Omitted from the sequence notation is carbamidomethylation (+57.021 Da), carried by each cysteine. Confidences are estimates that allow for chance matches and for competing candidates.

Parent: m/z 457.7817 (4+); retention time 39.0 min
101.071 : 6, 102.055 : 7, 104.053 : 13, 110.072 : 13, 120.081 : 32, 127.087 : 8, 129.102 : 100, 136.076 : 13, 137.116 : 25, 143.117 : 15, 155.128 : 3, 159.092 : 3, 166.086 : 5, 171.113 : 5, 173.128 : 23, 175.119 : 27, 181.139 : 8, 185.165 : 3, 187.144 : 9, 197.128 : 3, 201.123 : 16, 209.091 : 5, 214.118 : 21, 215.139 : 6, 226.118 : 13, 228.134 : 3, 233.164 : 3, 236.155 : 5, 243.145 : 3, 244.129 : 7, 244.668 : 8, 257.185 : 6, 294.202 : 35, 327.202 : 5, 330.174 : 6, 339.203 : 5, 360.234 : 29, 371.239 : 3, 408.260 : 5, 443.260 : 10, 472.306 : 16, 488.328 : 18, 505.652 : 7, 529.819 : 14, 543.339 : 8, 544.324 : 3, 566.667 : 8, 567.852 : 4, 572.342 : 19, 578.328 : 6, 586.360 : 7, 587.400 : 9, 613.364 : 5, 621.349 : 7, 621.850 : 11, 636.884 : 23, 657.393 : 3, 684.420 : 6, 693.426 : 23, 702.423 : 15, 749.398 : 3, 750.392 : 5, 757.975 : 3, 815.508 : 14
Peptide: LSNKLTLDKLDVKGKR 99%
Intensity explained: 48%
Source protein: Phosphoglycerate kinase 1 (PGK1, P00558)
Position in protein: 3-18
Measured neutral mass: 1827.098 Da
Residues the ladder does not order: N3-K4, G14-K15
Peak assignments: a2 173.128 | y1 175.119 | LT-CO internal 187.144 | LT-H2O internal 197.128 | b2 201.123 | LT internal 215.139 | y4-NH3++ 236.155 | NK internal 243.145 | DK internal 244.129 | y4++ 244.668 | y5++ 294.202 | SNK internal 330.174 | y3 360.234 | y7++ 408.260 | b4 443.260 | y8++ 472.306 | y4 488.328 | y9++ 529.819 | y15+++ 572.342 | y10++ 586.360 | y5 587.400 | y11++ 636.884 | b6 657.393 | y6-H2O 684.420 | y12++ 693.426 | y6 702.423 | y7 815.508

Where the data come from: Material from Homo sapiens was analysed. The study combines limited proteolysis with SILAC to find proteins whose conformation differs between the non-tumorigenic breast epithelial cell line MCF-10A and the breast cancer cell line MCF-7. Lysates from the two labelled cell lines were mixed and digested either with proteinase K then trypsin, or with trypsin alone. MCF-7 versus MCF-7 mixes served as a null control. Conditions of this sample: material: cell lysate; method: SILAC, Q Exactive; silac pair: MCF-10A vs MCF-7. The experiment used HCD for fragmentation.